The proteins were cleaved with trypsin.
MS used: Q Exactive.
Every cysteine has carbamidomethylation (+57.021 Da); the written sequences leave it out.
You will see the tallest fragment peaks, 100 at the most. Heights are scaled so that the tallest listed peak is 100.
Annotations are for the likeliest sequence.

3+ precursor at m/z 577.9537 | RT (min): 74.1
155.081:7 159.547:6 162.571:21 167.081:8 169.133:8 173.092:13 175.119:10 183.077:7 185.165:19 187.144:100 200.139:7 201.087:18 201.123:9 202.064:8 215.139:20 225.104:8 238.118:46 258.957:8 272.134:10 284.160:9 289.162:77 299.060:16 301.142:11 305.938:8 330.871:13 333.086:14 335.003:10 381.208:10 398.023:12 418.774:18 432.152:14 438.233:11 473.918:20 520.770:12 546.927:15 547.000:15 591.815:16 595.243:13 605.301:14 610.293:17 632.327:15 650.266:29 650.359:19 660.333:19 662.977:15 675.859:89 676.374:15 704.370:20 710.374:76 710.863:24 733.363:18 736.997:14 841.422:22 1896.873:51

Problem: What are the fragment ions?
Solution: 381.208: y3 +YAK, 605.301: y5 +HS, 704.370: y6 +V, 841.422: y7 +H, 591.815: y10++ +EVL, 675.859: y12++ +PA, 215.139: b2 +TL, 200.139: y2-H2O, 201.123: y2-NH3, 710.374: y13-H3PO4++, 284.160: b3-H3PO4, 187.144: a2

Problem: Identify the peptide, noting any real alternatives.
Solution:
1. TLS[Phospho]PAEVLHVHSYAK, probability 0.99

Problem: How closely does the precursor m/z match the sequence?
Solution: The calculated m/z is 577.9537, so the error is 0.0 ppm.

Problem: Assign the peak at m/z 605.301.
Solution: At m/z 605.301 the ion is y5, which denotes the last 5 residues (HSYAK), charge 1+.